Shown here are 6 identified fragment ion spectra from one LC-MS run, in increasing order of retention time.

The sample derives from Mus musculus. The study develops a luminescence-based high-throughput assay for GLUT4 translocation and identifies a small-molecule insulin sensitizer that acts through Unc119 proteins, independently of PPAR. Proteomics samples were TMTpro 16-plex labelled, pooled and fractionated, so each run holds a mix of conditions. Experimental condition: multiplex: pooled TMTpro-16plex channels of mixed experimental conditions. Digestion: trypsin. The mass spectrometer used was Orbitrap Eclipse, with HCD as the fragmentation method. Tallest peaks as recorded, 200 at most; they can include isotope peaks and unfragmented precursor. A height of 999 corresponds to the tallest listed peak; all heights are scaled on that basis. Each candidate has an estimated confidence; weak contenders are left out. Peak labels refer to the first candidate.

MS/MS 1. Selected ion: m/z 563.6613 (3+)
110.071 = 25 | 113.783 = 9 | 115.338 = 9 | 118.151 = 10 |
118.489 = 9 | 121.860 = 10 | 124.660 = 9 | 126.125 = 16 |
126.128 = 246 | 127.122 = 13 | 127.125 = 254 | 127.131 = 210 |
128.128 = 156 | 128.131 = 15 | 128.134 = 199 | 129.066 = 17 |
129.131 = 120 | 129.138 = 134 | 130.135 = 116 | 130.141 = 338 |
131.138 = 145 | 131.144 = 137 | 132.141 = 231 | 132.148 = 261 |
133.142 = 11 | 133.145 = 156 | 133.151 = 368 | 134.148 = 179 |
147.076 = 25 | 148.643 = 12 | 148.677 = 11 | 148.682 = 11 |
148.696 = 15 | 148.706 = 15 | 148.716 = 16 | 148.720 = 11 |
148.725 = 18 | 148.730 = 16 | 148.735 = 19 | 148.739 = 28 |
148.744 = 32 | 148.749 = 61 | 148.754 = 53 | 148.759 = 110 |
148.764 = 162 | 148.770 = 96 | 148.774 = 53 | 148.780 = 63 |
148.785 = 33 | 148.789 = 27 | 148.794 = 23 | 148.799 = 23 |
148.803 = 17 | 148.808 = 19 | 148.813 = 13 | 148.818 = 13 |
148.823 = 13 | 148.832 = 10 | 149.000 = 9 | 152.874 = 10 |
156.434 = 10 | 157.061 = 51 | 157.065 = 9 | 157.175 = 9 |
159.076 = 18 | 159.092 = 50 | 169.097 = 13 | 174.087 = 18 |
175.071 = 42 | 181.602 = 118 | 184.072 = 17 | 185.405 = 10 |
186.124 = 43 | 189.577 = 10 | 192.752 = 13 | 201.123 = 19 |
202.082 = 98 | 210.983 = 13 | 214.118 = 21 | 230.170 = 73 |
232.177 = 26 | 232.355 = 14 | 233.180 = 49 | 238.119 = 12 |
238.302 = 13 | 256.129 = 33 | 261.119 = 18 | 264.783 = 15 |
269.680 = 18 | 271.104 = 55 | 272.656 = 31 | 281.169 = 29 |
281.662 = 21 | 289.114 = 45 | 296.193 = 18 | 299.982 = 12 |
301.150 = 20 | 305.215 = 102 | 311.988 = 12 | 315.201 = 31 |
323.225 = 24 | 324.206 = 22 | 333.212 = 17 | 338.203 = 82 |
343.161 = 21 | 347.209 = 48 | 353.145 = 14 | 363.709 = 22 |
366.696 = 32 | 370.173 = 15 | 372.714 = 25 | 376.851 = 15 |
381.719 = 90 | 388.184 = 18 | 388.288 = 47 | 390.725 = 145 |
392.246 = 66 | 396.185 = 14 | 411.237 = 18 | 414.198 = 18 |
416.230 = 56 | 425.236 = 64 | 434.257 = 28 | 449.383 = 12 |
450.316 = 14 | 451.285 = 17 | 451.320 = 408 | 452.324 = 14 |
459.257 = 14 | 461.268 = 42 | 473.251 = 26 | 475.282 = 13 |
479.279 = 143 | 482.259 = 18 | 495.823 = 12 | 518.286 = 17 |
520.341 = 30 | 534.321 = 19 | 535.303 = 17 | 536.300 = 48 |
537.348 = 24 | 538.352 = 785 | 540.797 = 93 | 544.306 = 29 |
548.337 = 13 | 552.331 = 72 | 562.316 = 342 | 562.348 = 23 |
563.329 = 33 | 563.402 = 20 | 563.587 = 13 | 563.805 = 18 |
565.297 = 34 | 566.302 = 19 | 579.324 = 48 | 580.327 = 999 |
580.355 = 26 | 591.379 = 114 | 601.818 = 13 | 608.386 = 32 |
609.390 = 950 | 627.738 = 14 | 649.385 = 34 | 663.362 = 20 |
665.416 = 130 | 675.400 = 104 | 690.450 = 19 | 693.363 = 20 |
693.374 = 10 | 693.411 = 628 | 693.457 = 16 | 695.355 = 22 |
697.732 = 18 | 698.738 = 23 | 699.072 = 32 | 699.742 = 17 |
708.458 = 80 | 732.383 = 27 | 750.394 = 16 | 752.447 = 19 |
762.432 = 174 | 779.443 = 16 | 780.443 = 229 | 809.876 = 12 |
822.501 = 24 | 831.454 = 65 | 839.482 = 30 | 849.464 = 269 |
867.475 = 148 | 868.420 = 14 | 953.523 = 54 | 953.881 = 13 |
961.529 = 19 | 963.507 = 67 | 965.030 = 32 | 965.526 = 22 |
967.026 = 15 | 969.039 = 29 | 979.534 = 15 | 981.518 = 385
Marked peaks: y1 (451.32), y2 (538.35), y2²⁺ (269.68), y3 (609.39), y4 (708.46), y5 (822.50), b1 (392.25), b2 (479.28), b3 (580.33), b4 (693.41), b5 (780.44), b6 (867.48), b7 (981.52), y2-H2O (520.34), y3-H2O (591.38), y3-H2O²⁺ (296.19), y4-H2O (690.45), y7-NH3 (979.53), b2-H2O (461.27), b4-H2O (675.40), b5-H2O (762.43), b6-H2O (849.46), b7-H2O (963.51), a2 (451.29), a3 (552.33), a4 (665.42), a5 (752.45), a6 (839.48), a7 (953.52), internal SS-CO (147.08), internal SS-H2O (157.06), internal AS (159.08), internal SN-CO (174.09), internal SS (175.07), internal SN-H2O (184.07), internal NV-CO (186.12), internal IS (201.12), internal SN (202.08), internal NV (214.12), internal SSN-H2O (271.10), internal SSN (289.11), internal SNV (301.15), internal SSNV (388.18), whole tag (305.22), tag reporter (126.13), tag reporter (126.13), tag reporter (127.12), tag reporter (127.13), tag reporter (127.13), tag reporter (128.13), tag reporter (128.13), tag reporter (128.13), tag reporter (129.13), tag reporter (129.14), tag reporter (130.14), tag reporter (130.14), tag reporter (131.14), tag reporter (131.14), tag reporter (132.14), tag reporter (132.15), tag reporter (133.14), tag reporter (133.15), tag reporter (133.15), tag reporter (134.15), y1 M+1 (452.32)
Best hit: [+304.2071]-SSTISSNVASK[+304.2071], 99%
Share of listed intensity explained: 71% | Source protein: Keratin, type II cytoskeletal 2 epidermal (KRT2, P35908) | Protein positions: 505-515

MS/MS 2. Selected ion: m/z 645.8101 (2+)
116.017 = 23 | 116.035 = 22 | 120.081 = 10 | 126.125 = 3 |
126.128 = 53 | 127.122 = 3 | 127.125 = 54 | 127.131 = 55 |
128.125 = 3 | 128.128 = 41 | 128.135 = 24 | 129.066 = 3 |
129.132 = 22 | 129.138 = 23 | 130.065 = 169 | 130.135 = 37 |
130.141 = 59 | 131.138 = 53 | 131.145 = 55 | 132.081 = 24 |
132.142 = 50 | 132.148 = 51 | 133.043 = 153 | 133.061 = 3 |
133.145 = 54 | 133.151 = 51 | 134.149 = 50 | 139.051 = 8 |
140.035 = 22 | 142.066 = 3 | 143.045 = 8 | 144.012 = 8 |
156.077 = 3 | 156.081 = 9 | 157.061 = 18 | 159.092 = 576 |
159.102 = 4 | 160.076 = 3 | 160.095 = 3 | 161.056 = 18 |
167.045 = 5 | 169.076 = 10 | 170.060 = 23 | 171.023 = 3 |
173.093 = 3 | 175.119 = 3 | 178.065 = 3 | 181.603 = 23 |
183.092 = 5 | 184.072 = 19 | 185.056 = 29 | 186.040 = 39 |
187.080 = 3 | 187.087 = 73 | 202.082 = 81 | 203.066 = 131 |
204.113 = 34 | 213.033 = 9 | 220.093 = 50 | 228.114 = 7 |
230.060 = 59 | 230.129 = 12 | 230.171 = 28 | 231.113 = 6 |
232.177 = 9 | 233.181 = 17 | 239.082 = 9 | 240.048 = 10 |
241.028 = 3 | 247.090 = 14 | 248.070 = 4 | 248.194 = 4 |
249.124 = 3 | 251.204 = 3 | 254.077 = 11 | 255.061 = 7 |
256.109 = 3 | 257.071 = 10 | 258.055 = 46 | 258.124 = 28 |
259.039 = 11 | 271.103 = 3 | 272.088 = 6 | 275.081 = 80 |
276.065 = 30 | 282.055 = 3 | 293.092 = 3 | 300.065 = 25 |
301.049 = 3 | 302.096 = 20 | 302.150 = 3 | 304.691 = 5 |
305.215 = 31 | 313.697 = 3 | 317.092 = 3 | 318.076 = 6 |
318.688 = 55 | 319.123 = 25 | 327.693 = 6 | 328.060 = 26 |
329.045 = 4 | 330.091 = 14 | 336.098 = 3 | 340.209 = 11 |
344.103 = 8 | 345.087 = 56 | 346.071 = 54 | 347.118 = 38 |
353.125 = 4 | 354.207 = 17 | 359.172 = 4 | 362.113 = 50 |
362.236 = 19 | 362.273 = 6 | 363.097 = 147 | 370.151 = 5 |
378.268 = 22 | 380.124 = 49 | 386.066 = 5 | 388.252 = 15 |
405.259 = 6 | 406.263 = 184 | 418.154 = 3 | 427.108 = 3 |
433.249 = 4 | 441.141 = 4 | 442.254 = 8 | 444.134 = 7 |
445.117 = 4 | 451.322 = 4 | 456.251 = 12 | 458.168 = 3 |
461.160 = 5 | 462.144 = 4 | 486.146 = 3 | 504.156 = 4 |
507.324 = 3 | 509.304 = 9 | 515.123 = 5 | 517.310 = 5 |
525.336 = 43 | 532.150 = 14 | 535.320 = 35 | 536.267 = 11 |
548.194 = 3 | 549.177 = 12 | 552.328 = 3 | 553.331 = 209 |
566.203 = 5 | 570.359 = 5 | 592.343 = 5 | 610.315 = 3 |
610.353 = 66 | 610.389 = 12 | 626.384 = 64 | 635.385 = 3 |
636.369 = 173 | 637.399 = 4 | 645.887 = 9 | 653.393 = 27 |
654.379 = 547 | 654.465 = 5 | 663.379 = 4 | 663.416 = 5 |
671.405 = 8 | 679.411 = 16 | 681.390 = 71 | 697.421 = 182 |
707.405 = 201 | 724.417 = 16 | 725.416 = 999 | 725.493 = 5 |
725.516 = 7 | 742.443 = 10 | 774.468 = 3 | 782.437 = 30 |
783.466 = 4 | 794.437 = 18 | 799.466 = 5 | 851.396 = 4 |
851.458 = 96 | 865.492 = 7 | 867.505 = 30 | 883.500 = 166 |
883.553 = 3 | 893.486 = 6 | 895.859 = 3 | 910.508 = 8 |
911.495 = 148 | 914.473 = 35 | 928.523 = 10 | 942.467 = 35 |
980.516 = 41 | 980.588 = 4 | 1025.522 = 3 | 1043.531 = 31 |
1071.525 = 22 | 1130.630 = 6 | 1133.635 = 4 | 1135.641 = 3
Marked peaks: y2 (220.09), y3 (380.12), y4 (566.20), b1 (406.26), b2 (553.33), b3 (654.38), b4 (725.42), b5 (911.50), b6 (1071.53), y2-H2O (202.08), y2-NH3 (203.07), y3-H2O (362.11), y3-NH3 (363.10), y4-H2O (548.19), y4-NH3 (549.18), b2-H2O (535.32), b3-H2O (636.37), b4-H2O (707.41), b5-H2O (893.49), a1 (378.27), a2 (525.34), a3 (626.38), a4 (697.42), a5 (883.50), a6 (1043.53), internal TA (173.09), internal AW-CO (230.13), internal FT-H2O (231.11), internal FT (249.12), internal AW (258.12), internal C[+57.0215]N (275.08), internal WC[+57.0215]-CO (319.12), internal WC[+57.0215] (347.12), internal TAW (359.17), internal AWC[+57.0215] (418.15), internal WC[+57.0215]N (461.16), imm(F) (120.08), imm(C(cam)) (133.04), imm(W) (159.09), whole tag (305.22), tag reporter (126.13), tag reporter (126.13), tag reporter (127.12), tag reporter (127.13), tag reporter (127.13), tag reporter (128.13), tag reporter (128.13), tag reporter (128.14), tag reporter (129.13), tag reporter (129.14), tag reporter (130.14), tag reporter (130.14), tag reporter (131.14), tag reporter (131.15), tag reporter (132.14), tag reporter (132.15), tag reporter (133.15), tag reporter (133.15), tag reporter (134.15), imm(W) M+1 (160.10)
Best hit: [+304.2071]-TFTAWC[+57.0215]NS, 99%
Share of listed intensity explained: 72%

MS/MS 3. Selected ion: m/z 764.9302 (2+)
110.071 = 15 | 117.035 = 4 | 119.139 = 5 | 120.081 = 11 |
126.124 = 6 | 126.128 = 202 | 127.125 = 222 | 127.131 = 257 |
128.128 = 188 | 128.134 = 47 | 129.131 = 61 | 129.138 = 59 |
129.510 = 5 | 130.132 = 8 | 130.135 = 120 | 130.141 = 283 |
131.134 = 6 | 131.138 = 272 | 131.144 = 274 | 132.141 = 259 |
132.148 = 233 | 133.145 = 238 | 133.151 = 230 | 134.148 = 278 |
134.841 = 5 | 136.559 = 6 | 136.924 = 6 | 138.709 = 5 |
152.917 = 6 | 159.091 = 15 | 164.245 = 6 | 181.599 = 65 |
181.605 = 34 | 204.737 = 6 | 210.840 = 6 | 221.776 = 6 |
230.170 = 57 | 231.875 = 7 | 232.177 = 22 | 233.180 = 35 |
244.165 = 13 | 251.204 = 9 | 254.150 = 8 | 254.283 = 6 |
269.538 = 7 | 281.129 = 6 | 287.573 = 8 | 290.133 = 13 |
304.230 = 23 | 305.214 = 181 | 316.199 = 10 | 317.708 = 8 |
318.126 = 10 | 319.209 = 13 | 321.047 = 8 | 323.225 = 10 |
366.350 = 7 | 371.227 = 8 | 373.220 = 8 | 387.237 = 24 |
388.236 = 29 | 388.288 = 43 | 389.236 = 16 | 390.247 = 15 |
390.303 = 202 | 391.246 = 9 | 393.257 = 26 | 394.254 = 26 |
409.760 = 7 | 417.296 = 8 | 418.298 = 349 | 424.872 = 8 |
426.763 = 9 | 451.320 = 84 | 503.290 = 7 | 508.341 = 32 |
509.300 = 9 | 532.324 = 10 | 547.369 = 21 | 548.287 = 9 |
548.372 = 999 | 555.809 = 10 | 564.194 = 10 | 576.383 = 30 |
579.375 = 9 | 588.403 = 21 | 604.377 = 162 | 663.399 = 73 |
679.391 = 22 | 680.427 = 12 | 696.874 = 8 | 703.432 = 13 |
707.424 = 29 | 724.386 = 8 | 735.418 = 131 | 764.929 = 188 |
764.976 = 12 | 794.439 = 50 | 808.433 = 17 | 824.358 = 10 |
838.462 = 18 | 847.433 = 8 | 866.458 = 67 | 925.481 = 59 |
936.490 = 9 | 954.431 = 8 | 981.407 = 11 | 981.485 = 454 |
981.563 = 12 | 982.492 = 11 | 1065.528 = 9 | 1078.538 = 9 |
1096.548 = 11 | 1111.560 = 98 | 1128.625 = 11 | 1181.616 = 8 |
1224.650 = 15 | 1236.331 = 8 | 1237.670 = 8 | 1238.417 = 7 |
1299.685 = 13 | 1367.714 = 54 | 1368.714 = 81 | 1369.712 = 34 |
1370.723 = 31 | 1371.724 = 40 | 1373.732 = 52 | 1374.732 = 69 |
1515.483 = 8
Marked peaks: y1 (451.32), y2 (548.37), y3 (663.40), y4 (794.44), y5 (925.48), y6 (1111.56), b1 (418.30), b2 (604.38), b3 (735.42), b4 (866.46), b5 (981.49), b6 (1078.54), a1 (390.30), a2 (576.38), a3 (707.42), a4 (838.46), p²⁺ (764.93), internal WM-CO (290.13), internal WM (318.13), internal WMMD (564.19), imm(W) (159.09), whole tag (305.21), tag reporter (126.12), tag reporter (126.13), tag reporter (127.13), tag reporter (127.13), tag reporter (128.13), tag reporter (128.13), tag reporter (129.13), tag reporter (129.14), tag reporter (130.13), tag reporter (130.14), tag reporter (130.14), tag reporter (131.13), tag reporter (131.14), tag reporter (131.14), tag reporter (132.14), tag reporter (132.15), tag reporter (133.15), tag reporter (133.15), tag reporter (134.15), b5 M+1 (982.49)
Best hit: [+304.2071]-IWMMDPK[+304.2071], 99%
Share of listed intensity explained: 82% | Source protein: Heat shock protein 75 kDa, mitochondrial (Trap1, Q9CQN1) | Protein positions: 300-306

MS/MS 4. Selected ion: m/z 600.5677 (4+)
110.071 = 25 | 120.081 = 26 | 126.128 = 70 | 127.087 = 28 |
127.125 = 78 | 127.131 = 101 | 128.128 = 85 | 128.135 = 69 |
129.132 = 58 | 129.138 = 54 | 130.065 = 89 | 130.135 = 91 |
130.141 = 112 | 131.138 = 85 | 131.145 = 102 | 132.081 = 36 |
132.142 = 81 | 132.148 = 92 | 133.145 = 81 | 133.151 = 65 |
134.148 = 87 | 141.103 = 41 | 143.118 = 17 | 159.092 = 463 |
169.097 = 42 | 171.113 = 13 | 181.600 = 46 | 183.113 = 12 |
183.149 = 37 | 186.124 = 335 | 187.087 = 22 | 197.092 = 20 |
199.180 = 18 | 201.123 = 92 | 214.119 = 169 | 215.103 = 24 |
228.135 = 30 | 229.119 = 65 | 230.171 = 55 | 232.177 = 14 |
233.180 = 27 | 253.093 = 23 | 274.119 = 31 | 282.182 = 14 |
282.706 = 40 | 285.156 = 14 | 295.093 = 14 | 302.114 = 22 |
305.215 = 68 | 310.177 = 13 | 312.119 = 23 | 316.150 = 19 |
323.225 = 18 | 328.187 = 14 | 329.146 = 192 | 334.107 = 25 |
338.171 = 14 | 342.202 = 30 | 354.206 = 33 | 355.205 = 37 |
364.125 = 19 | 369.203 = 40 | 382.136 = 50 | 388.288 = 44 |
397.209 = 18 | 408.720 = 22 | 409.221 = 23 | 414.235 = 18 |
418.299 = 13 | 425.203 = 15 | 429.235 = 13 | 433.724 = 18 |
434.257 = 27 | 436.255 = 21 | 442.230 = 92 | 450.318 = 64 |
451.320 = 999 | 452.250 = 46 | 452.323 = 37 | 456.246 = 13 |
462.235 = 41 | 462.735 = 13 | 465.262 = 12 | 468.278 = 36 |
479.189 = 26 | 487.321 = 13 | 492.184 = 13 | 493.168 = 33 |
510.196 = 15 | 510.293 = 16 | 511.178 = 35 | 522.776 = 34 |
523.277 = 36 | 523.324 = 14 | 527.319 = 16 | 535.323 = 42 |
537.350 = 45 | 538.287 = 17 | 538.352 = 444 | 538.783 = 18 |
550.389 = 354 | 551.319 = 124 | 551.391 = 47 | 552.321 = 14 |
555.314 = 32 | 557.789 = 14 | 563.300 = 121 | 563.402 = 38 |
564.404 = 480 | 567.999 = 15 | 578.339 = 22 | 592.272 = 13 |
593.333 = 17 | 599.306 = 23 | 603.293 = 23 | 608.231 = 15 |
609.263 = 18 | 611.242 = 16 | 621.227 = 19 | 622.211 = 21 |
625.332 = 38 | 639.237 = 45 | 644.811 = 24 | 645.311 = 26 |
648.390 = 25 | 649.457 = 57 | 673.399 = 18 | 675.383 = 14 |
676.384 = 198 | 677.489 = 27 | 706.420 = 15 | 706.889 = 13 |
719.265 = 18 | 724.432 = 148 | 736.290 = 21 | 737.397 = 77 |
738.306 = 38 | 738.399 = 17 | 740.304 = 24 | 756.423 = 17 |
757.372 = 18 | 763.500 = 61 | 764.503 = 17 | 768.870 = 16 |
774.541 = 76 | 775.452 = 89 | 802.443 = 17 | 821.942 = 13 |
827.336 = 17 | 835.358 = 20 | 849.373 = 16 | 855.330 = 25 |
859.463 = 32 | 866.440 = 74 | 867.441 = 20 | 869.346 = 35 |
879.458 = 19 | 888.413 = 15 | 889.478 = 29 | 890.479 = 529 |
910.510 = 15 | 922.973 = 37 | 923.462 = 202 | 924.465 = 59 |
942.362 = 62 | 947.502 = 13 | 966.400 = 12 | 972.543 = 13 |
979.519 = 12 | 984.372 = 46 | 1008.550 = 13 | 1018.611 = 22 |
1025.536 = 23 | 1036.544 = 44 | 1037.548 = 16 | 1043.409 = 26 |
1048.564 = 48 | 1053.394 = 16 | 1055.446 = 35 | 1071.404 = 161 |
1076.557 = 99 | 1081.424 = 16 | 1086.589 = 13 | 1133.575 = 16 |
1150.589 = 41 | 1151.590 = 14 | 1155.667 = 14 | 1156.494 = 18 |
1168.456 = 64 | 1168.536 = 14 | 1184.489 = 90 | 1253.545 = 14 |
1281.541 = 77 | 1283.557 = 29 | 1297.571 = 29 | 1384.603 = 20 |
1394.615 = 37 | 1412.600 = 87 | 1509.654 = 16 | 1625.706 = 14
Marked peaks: y1 (451.32), y2 (564.40), y2²⁺ (282.71), y3 (677.49), y4 (774.54), y6 (1018.61), y7 (1155.67), y7²⁺ (578.34), y9²⁺ (706.89), y10²⁺ (756.42), y11²⁺ (821.94), y12²⁺ (879.46), y13²⁺ (922.97), y14²⁺ (979.52), b2 (214.12), b3 (329.15), b4 (442.23), b5 (555.31), b7 (757.37), b8 (888.41), b14 (1625.71), b2-NH3 (197.09), b3-NH3 (312.12), b4-NH3 (425.20), b5-NH3 (538.29), a2 (186.12), a4 (414.24), a5 (527.32), internal LSD (316.15), internal VDL (328.19), internal SDM (334.11), internal DLL (342.20), internal EHD-H2O (364.13), internal EHD (382.14), internal DLLS (429.24), internal HDEP (479.19), internal QEHD (510.20), internal EHDE (511.18), imm(H) (110.07), whole tag (305.22), tag reporter (126.13), tag reporter (127.13), tag reporter (127.13), tag reporter (128.13), tag reporter (128.14), tag reporter (129.13), tag reporter (129.14), tag reporter (130.14), tag reporter (130.14), tag reporter (131.14), tag reporter (131.15), tag reporter (132.14), tag reporter (132.15), tag reporter (133.15), tag reporter (133.15), tag reporter (134.15), y1 M+1 (452.32)
Best hit: NVDLLSDMVQEHDEPILK[+304.2071], 99%
Share of listed intensity explained: 40% | Source protein: Nucleosome assembly protein 1-like 1 (Nap1l1, P28656) | Protein positions: 177-194

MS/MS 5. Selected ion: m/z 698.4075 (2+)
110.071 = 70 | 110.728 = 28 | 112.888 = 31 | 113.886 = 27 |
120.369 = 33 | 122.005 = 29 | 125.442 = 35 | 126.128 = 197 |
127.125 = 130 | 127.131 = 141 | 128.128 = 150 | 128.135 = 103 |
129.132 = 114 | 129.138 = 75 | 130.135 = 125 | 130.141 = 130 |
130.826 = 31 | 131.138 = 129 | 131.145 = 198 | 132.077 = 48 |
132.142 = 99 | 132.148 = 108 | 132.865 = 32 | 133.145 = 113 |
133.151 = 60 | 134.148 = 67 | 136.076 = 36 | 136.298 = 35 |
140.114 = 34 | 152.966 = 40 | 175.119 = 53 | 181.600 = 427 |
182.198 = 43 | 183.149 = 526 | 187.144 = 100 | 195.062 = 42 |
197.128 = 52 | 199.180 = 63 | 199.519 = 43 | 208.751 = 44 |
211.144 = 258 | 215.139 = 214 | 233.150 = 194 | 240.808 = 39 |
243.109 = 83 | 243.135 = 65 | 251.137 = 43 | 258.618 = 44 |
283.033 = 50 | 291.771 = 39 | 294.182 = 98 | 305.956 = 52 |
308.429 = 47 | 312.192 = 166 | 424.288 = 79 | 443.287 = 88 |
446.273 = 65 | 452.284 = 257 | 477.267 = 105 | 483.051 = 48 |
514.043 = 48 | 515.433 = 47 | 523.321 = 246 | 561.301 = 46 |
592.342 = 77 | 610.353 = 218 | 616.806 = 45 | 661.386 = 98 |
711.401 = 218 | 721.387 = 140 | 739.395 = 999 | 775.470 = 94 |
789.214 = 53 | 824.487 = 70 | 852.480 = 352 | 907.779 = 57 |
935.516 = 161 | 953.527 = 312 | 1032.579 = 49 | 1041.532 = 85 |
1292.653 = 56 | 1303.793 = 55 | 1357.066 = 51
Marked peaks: y2 (233.15), y4 (443.29), b1 (452.28), b2 (523.32), b3 (610.35), b4 (739.40), b5 (852.48), b6 (953.53), y2-H2O (215.14), b3-H2O (592.34), b4-H2O (721.39), b6-H2O (935.52), b7-H2O (1032.58), a1 (424.29), a4 (711.40), a5 (824.49), internal PI-CO (183.15), internal PI (211.14), internal EI (243.14), internal ITP-H2O (294.18), internal ITP (312.19), tag reporter (126.13), tag reporter (127.13), tag reporter (127.13), tag reporter (128.13), tag reporter (128.14), tag reporter (129.13), tag reporter (129.14), tag reporter (130.14), tag reporter (130.14), tag reporter (131.14), tag reporter (131.15), tag reporter (132.14), tag reporter (132.15), tag reporter (133.15), tag reporter (133.15), tag reporter (134.15)
Best hit: [+304.2071]-FASEITPITI, 99%
Share of listed intensity explained: 71% | Source protein: Acetyl-CoA acetyltransferase, mitochondrial (Acat1, Q8QZT1) | Protein positions: 228-237

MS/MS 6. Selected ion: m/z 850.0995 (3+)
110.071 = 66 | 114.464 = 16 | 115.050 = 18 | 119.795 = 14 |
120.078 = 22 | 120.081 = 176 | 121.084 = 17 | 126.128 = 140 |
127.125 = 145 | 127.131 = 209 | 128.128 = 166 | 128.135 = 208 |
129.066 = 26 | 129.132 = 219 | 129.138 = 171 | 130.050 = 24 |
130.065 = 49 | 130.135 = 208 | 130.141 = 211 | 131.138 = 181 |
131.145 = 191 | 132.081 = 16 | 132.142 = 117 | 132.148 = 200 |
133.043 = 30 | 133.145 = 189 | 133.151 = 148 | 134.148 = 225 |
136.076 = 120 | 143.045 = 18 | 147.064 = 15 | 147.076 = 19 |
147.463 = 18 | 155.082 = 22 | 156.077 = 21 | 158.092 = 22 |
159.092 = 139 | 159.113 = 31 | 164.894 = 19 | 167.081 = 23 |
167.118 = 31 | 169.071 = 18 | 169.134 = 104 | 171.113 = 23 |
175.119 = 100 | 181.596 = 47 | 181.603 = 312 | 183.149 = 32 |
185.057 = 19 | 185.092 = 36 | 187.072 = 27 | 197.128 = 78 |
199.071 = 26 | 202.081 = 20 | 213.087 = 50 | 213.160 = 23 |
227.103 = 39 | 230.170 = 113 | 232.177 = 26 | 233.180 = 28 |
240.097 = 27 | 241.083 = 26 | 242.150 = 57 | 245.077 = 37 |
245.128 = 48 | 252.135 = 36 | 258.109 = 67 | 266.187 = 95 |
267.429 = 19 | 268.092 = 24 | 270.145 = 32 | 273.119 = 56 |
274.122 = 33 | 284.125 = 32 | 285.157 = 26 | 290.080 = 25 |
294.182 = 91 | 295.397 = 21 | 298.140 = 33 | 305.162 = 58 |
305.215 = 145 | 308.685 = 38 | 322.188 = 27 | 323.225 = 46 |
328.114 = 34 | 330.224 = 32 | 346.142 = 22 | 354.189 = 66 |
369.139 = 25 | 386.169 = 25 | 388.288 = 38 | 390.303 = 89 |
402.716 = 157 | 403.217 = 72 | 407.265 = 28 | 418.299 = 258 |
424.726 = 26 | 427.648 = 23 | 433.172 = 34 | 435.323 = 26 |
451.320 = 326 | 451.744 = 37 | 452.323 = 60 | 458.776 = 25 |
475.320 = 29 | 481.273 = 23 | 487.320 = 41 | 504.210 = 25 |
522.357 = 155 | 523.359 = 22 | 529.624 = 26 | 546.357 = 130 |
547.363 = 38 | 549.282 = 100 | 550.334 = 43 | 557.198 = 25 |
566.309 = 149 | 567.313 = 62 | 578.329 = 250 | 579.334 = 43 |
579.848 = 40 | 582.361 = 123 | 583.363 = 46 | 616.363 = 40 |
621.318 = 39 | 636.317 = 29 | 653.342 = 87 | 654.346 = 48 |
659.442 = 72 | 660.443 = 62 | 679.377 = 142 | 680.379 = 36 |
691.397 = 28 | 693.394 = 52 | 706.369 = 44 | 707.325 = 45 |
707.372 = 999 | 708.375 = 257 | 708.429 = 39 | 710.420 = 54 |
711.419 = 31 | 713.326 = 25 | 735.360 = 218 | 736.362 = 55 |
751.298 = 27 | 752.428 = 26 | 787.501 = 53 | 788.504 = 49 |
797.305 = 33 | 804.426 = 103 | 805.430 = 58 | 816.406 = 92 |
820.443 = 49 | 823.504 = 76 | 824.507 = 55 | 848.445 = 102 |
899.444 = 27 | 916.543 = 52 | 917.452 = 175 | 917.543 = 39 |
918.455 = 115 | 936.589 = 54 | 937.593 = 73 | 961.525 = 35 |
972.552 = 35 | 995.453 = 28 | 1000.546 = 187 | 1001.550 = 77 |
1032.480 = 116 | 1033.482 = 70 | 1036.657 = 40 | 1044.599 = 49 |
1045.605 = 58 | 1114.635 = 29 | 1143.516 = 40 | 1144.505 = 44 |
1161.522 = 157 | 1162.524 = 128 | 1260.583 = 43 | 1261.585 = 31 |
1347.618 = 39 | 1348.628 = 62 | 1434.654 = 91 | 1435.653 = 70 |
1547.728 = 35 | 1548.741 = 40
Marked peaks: y1 (175.12), y2 (322.19), y4 (566.31), y5 (653.34), y6 (816.41), y7 (917.45), y8 (1032.48), y9 (1161.52), y10 (1260.58), y11 (1347.62), y12 (1434.65), y13 (1547.73), b1 (418.30), b2 (578.33), b3 (707.37), b4 (804.43), b6 (1000.55), y1-NH3 (158.09), y2-NH3 (305.16), y4-NH3 (549.28), y5-NH3 (636.32), y7-H2O (899.44), y9-H2O (1143.52), y9-NH3 (1144.51), a1 (390.30), a2 (550.33), a3 (679.38), a6 (972.55), internal SP-H2O (167.08), internal PV-CO (169.13), internal SP (185.09), internal PV (197.13), internal VL (213.16), internal EP (227.10), internal ED (245.08), internal PF (245.13), internal C[+57.0215]E (290.08), internal PPV (294.18), internal PPVL (407.27), imm(F) (120.08), imm(C(cam)) (133.04), imm(Y) (136.08), whole tag (305.22), tag reporter (126.13), tag reporter (127.13), tag reporter (127.13), tag reporter (128.13), tag reporter (128.14), tag reporter (129.13), tag reporter (129.14), tag reporter (130.14), tag reporter (130.14), tag reporter (131.14), tag reporter (131.15), tag reporter (132.14), tag reporter (132.15), tag reporter (133.15), tag reporter (133.15), tag reporter (134.15), imm(F) M+1 (121.08), y4 M+1 (567.31), b2 M+1 (579.33), y5 M+1 (654.35), a3 M+1 (680.38), b3 M+1 (708.38), b4 M+1 (805.43), y7 M+1 (918.46), b6 M+1 (1001.55), y8 M+1 (1033.48), y9 M+1 (1162.52), y10 M+1 (1261.59), y11 M+1 (1348.63), y12 M+1 (1435.65), y13 M+1 (1548.74)
Best hit: [+304.2071]-LC[+57.0215]EPPVLSSVEDTYSPFFR via the M+1 peak, 99%
Share of listed intensity explained: 61% | Source protein: Zinc finger CCCH domain-containing protein 14 (Zc3h14, Q8BJ05) | Protein positions: 260-278